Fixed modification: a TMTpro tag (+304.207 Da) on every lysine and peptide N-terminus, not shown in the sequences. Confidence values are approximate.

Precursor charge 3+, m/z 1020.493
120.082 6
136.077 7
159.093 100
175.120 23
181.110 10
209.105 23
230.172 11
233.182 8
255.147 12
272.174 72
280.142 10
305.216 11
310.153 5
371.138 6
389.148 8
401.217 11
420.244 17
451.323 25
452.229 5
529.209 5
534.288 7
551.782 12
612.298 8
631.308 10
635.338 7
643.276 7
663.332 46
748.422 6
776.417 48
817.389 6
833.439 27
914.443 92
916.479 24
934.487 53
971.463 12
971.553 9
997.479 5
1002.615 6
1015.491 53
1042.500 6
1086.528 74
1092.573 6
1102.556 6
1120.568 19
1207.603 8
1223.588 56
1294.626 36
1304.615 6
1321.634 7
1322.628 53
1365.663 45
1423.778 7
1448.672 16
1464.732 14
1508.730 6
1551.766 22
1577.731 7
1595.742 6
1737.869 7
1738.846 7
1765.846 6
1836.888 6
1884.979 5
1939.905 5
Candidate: DNEIGTWSDWSVAAHATPWTEEPR
Posterior probability: 99%
Molecular formula: C130[13C]7H196N34[15N]2O44
Calculated monoisotopic mass: 3058.4382 Da
Explained intensity: 87%
Cleavages seen: 22 of 23
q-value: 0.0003
Source protein: Ciliary neurotrophic factor receptor subunit alpha (Cntfr, O88507)
Protein positions: 284-307
Species: Mus musculus
Order taken from the database: T20-E21
Matched peaks:
159.093	imm(W)
914.443	y7
1086.528	y9
272.174	y2
1223.588	y10
934.487	b6
1322.628	b9
1015.491	y8
776.417	b4
663.332	b3
1365.663	y12
1294.626	y11
833.439	b5
916.479	b6-H2O
175.120	y1
209.105	int(AH)
1551.766	y14
1120.568	b7
420.244	b1
1464.732	y13
255.147	y2-NH3
305.216	cleaved tag
401.217	y3
181.110	int(AH-CO)
280.142	int(AAH)
631.308	y5
612.298	y10 2+
389.148	int(WSD)
1207.603	b8
643.276	int(PWTEE)
1577.731	b11-H2O
534.288	b2
635.338	a3
1836.888	b14
1595.742	b11
748.422	a4
1304.615	b9-H2O
817.389	y6
1765.846	b13
1092.573	a7
371.138	int(WSD-H2O)
1102.556	b7-H2O
1939.905	y17
997.479	y8-H2O
310.153	int(HAT)

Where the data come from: The sample was prepared from Mus musculus. The study examines how protein solubility in mouse cerebellum changes with age, profiling soluble and insoluble (insolubilome) tissue fractions. Samples were pooled in one 18-plex TMT set, and each run is one basic pH reverse phase fraction of that pooled mix. Sample details: run type: fraction series; material: cerebellum; fraction: 64. Proteolytic enzyme: trypsin. Tandem mass spectra were obtained on Orbitrap Exploris 480 by means of HCD fragmentation.